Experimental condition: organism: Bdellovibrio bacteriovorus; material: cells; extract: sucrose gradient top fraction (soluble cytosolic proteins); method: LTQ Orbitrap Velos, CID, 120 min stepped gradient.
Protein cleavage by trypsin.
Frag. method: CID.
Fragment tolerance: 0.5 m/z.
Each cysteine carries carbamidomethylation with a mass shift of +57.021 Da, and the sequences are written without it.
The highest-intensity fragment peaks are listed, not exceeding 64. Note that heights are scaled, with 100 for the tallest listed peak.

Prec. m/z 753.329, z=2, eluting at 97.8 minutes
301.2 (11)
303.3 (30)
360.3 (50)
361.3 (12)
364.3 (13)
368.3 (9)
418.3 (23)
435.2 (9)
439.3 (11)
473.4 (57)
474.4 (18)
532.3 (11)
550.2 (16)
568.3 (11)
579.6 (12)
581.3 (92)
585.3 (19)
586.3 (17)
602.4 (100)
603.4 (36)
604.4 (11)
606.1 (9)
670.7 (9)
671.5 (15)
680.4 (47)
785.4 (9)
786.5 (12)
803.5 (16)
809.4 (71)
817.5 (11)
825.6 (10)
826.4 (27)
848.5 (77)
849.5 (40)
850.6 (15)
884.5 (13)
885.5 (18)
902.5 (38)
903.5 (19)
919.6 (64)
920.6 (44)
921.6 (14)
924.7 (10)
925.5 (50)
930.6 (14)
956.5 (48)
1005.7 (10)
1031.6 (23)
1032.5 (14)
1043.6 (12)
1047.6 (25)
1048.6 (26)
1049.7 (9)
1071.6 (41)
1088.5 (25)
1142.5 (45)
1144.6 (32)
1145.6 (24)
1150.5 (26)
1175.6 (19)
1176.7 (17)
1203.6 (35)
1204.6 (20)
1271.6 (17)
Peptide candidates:
#1 AYEADFEVYDQR, 99%
Theoretical neutral mass: 1504.6470 Da
Explained intensity: 37%
Backbone bonds with an ion: 9 of 11
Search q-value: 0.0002
Measured neutral mass: 1504.643 Da
Fragment assignments: 581.3 = y4, 809.4 = y6, 925.5 = b8, 956.5 = y7, 680.4 = y5, 1142.5 = y9, 1071.6 = y8, 1203.6 = b10, 303.3 = y2, 826.4 = b7, 1088.5 = b9, 418.3 = y3, 1204.6 = b10 M+1, 1271.6 = y10, 550.2 = b5, 364.3 = b3, 532.3 = b5-H2O, 435.2 = b4